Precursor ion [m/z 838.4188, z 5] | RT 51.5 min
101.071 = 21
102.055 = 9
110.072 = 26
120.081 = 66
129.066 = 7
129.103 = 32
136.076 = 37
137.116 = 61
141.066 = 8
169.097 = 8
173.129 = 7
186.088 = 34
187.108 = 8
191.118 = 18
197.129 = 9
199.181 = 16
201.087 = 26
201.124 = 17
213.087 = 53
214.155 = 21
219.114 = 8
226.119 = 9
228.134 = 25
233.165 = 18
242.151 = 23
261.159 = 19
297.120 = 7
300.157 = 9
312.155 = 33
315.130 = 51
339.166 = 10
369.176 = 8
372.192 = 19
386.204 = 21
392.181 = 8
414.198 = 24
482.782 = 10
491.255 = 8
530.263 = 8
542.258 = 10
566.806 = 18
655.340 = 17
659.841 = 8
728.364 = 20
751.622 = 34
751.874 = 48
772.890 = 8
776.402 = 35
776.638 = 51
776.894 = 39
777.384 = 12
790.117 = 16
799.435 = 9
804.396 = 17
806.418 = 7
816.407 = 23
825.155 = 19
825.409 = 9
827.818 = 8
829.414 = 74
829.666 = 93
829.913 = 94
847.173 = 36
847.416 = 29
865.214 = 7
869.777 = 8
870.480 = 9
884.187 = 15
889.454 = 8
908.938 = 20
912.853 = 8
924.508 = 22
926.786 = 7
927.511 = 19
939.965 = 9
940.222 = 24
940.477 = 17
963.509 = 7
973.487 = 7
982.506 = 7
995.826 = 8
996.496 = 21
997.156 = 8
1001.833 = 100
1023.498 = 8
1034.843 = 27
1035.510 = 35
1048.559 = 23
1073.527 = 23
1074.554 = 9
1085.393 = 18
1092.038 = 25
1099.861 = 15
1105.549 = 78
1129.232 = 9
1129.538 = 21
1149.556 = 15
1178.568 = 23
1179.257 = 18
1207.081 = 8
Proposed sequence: GGAEVQIFAPDVPQMHVIDHTKGQPSEGESRNVLTESAR with an M+1 precursor
Chance of being right: 85%
Not ruled out: none in contention
Modified residues: none
Calculated mass: 4186.0502 Da
Precursor neutral mass: 4187.058 Da (M+1 peak)
Peak annotations: 1001.833 y(27)+++; 1105.549 y(30)+++; 120.081 imm(F); 315.130 b(4); 186.088 b(3); 312.155 int(PDV); 1034.843 y(28)+++; 110.072 imm(H); 1092.038 y(20)++; 414.198 b(5); 816.407 y(15)++; 101.071 imm(Q); 386.204 a(5); 728.364 y(20)+++; 908.938 y(17)++; 566.806 y(10)++; 655.340 b(7); 804.396 y(22)+++; 1149.556 y(21)++; 542.258 b(6); 300.157 int(AEV); 102.055 imm(E); 1129.232 y(31)+++; 1023.498 y(19)++; 659.841 y(12)++; 297.120 b(4)-H2O; 926.786 y(25)+++

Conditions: Taxonomy: Homo sapiens. The sample: strain: MCF-7; material: cell lysate; method: SILAC, Q Exactive; silac pair: MCF-7 vs MCF-7 control. Cleaved with trypsin. Tandem mass spectra were obtained by HCD.